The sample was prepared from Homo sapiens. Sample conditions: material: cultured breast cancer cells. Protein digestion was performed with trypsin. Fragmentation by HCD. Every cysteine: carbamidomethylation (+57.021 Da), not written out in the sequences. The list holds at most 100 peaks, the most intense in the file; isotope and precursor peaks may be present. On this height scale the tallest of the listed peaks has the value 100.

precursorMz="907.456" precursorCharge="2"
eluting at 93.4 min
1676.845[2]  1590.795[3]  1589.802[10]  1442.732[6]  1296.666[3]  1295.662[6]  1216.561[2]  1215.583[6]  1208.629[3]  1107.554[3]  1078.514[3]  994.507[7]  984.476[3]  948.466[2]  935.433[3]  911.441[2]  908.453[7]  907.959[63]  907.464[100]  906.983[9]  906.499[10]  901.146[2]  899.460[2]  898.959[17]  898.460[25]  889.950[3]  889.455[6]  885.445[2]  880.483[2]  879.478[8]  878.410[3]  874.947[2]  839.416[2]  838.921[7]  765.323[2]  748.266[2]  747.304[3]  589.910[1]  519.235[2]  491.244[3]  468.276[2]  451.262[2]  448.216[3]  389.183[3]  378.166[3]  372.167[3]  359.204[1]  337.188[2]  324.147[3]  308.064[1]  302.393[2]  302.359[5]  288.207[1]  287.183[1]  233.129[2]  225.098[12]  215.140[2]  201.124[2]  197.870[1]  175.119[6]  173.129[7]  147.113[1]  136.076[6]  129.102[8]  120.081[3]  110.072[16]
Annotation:
mz,ion
175.119,y1
451.262,y3
879.478,y6
994.507,y7
1208.629,y9
1295.662,y10
1442.732,y11
1589.802,y12
1676.845,y13
838.921,y13 2+
225.098,b2
372.167,b3
519.235,b4
935.433,b8
898.460,precursor-H2O 2+
215.140,internal TI
110.072,immonium H
120.081,immonium F
136.076,immonium Y
839.416,y13 2+ iso1
880.483,y6 iso1
898.959,precursor-H2O 2+ iso1
899.460,precursor-H2O 2+ iso2
1296.666,y10 iso1
1590.795,y12 iso1
Possible identities:
1. HSFFSTIDWNKLYR (99%)
Chemical formula: C86H120N22O22
Calculated monoisotopic mass: 1812.8948 Da
Intensity explained: 35%
Cleavages seen: 9 of 13
Organism: Homo sapiens
Neutral mass: 1812.897 Da
Residues the ladder does not order: T6-I7, W9-K11, L12-Y13